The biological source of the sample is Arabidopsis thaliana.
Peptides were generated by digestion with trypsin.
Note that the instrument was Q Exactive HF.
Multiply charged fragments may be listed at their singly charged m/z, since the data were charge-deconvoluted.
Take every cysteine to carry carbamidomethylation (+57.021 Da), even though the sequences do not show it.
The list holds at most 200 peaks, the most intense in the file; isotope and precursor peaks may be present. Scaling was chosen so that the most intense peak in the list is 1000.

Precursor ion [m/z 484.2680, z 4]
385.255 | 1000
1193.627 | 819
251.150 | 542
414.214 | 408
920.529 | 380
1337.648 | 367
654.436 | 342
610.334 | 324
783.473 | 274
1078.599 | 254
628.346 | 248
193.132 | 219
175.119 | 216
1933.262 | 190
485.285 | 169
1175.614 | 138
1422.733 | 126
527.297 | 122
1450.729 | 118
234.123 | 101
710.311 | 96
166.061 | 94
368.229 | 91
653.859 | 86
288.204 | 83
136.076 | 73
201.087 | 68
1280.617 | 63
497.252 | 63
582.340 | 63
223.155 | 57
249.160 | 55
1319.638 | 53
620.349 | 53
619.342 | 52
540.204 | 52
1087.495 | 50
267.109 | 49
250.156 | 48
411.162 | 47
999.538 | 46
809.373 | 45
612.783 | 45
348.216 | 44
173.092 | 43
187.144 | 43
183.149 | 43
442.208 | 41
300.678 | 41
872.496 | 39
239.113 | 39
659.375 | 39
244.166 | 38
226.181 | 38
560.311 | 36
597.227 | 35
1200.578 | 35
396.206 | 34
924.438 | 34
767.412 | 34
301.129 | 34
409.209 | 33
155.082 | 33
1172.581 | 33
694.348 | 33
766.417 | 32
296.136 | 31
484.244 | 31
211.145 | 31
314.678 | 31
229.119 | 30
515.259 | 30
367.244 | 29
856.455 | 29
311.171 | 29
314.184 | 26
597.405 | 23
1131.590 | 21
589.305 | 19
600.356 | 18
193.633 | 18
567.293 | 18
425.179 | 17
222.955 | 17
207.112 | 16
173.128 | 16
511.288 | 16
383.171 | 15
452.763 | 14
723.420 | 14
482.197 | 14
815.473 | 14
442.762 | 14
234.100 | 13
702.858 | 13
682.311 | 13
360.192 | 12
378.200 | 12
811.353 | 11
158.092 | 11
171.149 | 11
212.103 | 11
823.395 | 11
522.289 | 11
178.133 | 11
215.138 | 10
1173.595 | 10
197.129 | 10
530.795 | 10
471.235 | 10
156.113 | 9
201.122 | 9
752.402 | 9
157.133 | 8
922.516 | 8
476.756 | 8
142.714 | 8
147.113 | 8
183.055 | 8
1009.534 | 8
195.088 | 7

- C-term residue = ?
  The residue is arginine (R).

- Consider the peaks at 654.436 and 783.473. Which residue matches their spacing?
  Gap 129.037: glutamate (E), residue mass 129.043.

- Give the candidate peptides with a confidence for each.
  * LHYLTIDGTHEGLVPLR, probability 0.99

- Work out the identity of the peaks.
  385.255 = y3, 1193.627 = y11, 251.150 = b2, 414.214 = b3, 920.529 = y8, 1337.648 = b12, 654.436 = y6, 610.334 = b5-H2O, 783.473 = y7, 1078.599 = y10, 628.346 = b5, 193.132 = y3^2, 175.119 = y1, 1175.614 = y11-H2O, 1422.733 = a13, 527.297 = b4, 1450.729 = b13, 368.229 = y3-NH3, 653.859 = y12^2, 288.204 = y2, 136.076 = imm Y, 1280.617 = b11, 223.155 = a2, 1319.638 = b12-H2O, 267.109 = int HE, 411.162 = int DGTH, 187.144 = int LT-CO, 183.149 = int PL-CO, 239.113 = int TH, 396.206 = b3-H2O, 301.129 = int HY, 296.136 = int GTH, 211.145 = int PL, 314.678 = b5^2, 229.119 = int ID, 515.259 = int HYLT, 367.244 = y3-H2O, 856.455 = b7, 597.405 = y5, 193.633 = y3^2+i, 567.293 = b10-H2O^2, 425.179 = int GTHE, 511.288 = y9^2, 723.420 = b6-H2O, 360.192 = int YLT-H2O, 378.200 = int YLT, 158.092 = y1-NH3, 215.138 = int LT, 197.129 = int VP, 530.795 = y10-H2O^2, 201.122 = int ID-CO

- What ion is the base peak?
  The peak at m/z 385.255 is the ion y3, which here means the last 3 residues (PLR), charge 1+.

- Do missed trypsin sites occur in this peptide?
  No.